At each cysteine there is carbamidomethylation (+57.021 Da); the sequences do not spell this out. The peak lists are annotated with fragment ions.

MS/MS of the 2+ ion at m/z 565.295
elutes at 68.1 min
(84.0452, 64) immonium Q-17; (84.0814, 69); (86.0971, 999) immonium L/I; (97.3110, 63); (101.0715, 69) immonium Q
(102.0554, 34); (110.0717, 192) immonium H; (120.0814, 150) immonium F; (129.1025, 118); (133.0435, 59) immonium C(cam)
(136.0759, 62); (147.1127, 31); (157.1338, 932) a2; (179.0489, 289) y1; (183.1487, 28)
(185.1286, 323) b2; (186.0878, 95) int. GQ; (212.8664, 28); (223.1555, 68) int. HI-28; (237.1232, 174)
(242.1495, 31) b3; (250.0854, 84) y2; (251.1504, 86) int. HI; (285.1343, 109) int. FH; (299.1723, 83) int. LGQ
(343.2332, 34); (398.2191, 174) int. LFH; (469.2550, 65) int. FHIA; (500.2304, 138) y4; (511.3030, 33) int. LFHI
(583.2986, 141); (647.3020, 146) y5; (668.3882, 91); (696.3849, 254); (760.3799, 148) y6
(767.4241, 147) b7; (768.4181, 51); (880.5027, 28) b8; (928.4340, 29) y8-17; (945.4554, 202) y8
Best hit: ALGQLFHIAC
Confidence in the match: very high
Close rivals: none in contention
PTMs: only the fixed ones
Theoretical neutral mass: 1128.5750 Da
Share of listed intensity explained: 80%
Backbone bonds with an ion: 8 of 9
Protein match: Zyxin (ZYX, Q15942)
Protein positions: 400-409
Order not shown by the fragments: A1-L2

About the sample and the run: Sampled organism(s): Homo sapiens. Experimental condition: material: lung tissue; clinical group: lung adenocarcinoma tumor; method: nanoLC-MS/MS, Q Exactive Plus, data-dependent, label-free. The technique used to fragment the peptides was HCD.